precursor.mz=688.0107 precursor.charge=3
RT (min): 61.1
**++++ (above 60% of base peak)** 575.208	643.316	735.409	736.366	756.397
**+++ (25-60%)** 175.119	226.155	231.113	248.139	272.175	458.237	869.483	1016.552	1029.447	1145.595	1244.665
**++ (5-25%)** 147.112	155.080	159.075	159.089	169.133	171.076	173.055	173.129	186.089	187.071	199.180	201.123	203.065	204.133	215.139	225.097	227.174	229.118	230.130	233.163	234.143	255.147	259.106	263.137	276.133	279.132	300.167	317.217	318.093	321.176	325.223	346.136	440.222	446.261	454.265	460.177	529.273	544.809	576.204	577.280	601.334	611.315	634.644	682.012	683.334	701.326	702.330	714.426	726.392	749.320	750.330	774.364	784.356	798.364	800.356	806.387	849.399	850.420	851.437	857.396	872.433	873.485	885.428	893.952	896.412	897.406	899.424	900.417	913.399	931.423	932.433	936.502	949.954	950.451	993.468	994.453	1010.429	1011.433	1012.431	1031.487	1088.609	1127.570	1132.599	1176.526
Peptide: QFSDDPKVEFLLNAHSSK, firm
Modified residues: none
Theoretical neutral mass: 2061.0167 Da
Bonds covered: 13 of 17
From protein: Collagen alpha-3(VI) chain (COL6A3, P12111)
Position in protein: 1275-1292
Protein's organism: Homo sapiens
Observed mass: 2061.010 Da
Stretches of unproven order: Q1-F2, S3-D5, P6-K7
Peak identities:
147.112 y1
186.089 NA internal
199.180 LL-CO internal
201.123 VE-CO internal
203.065 SD internal
225.097 HS internal
226.155 PK internal
227.174 LL internal
229.118 VE internal
234.143 y2
248.139 a2
259.106 b2-NH3
276.133 b2
318.093 SDD internal
321.176 y3
325.223 PKV internal
346.136 b3-NH3
440.222 y4-H2O
454.265 PKVE internal
458.237 y4
529.273 y5
575.208 b5-H2O
601.334 PKVEF internal
643.316 y6
682.012 p-H2O^3
735.409 y13^2
756.397 y7
800.356 b7-H2O
869.483 y8
893.952 y16^2
899.424 b8-H2O
900.417 b8-NH3
949.954 b17-NH3^2
950.451 b17-NH3^2 isotope
1016.552 y9
1029.447 b9-NH3
1145.595 y10
1176.526 b10-NH3
1244.665 y11

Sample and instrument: The sample was prepared from Homo sapiens. Sample details: material: lung tissue; clinical group: lung adenocarcinoma tumor; method: nanoLC-MS/MS, Q Exactive Plus, data-dependent, label-free. MS2 fragmentation method: HCD.